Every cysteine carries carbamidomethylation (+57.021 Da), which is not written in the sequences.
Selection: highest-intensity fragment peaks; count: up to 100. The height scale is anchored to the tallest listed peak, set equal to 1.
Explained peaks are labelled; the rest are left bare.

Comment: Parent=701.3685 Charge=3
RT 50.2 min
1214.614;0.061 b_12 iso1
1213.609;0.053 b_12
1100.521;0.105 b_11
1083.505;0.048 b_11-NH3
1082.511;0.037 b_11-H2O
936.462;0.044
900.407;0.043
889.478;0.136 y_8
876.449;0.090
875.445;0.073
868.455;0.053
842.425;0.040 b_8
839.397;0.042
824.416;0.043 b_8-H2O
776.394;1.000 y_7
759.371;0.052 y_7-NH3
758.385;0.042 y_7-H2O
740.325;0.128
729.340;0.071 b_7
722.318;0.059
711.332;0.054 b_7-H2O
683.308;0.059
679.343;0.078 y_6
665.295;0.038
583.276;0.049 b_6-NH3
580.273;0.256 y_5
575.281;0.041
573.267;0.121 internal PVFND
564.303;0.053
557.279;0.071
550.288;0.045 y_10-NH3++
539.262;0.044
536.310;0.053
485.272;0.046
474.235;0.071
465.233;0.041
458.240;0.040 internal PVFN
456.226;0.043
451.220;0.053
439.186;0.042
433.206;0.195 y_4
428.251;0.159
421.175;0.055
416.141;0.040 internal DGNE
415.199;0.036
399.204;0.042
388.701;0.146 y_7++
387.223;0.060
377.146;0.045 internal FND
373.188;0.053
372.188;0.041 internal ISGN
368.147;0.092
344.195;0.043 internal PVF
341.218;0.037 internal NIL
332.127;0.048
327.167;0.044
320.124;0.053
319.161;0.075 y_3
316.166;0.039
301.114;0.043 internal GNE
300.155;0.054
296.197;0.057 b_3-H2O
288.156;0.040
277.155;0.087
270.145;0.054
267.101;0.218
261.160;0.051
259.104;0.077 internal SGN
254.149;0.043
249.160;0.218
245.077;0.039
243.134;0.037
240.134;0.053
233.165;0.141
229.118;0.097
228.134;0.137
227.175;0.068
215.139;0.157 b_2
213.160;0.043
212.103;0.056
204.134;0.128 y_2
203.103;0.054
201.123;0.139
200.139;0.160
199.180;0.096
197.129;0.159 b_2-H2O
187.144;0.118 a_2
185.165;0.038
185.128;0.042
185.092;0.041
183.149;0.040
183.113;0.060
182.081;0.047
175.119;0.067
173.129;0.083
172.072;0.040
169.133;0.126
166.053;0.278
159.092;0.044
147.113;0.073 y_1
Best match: ITVDGNEISGNILPVFNDGK (prob. 0.99)
Modified residues: none
Theoretical neutral mass: 2101.0691 Da
Precursor error: +6.9 ppm
Share of listed intensity explained: 45%
Bond coverage: 12 of 19
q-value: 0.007
From protein: Glycosyltransferase 36 (Cthe_0275, A3DC35)
Location: 783-802
Protein's organism: Acetivibrio thermocellus
Precursor neutral mass: 2101.084 Da

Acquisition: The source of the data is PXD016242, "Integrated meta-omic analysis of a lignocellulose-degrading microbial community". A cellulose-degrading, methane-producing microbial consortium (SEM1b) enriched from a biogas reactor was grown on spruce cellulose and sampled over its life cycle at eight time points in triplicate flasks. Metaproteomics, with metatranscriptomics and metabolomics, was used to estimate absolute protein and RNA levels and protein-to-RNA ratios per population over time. Conditions of this sample: organism: SEM1b microbial consortium (Ruminiclostridium thermocellum, Coprothermobacter proteolyticus, Methanothermobacter thermautotrophicus and others); material: cells from culture; medium: spruce cellulose medium; time: 38 h. Digestion was done with trypsin. Acquired on Q Exactive with HCD.